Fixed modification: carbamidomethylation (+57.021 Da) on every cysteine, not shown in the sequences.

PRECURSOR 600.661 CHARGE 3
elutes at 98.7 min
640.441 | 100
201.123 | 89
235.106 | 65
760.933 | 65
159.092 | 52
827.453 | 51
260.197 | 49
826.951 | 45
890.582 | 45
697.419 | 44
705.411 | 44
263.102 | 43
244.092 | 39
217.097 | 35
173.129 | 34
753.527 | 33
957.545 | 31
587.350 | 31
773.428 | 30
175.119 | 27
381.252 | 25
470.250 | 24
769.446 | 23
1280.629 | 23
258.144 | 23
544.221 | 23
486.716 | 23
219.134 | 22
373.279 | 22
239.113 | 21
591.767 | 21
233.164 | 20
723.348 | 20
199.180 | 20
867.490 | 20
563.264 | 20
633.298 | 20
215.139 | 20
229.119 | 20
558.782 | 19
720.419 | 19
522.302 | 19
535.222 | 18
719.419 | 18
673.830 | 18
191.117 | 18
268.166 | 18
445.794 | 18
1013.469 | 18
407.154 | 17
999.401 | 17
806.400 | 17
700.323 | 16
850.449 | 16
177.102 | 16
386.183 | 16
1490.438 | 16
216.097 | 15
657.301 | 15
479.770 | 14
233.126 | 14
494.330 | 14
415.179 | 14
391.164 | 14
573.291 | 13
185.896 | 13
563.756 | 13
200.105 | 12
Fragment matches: 235.106 is a2; 260.197 is y2; 263.102 is b2; 268.166 is internal PAV; 373.279 is y3; 381.252 is internal LPAV; 391.164 is b3; 407.154 is internal DQY; 445.794 is y8(2+); 494.330 is internal PAVIL; 640.441 is y6; 705.411 is y12(2+); 753.527 is y7; 760.933 is y13-NH3(2+); 769.446 is y13(2+); 826.951 is y14(2+); 827.453 is y14(2+)+i; 890.582 is y8
Sequences that fit:
  FDQYNELHLPAVILK: almost certain
Elemental formula: C85H130N20O23
From protein: Rho GTPase-activating protein 1 (Arhgap1, G3GYJ1)
Species: Cricetulus griseus
Residues whose order the peaks leave open: Y4-L7, P10-V12, L14-K15

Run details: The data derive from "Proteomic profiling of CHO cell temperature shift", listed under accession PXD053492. Sample origin: Cricetulus griseus. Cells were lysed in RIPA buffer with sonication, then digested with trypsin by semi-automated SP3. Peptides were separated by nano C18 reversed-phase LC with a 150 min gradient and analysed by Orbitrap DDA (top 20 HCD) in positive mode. Recorded for this sample: strain: CHO-K1 (monoclonal antibody producing); material: cells; medium: SFM-II; treatment: temperature shift to 31 °C. Cleavage enzyme: trypsin. The mass spectrometer used was Orbitrap Eclipse, with HCD as the fragmentation method.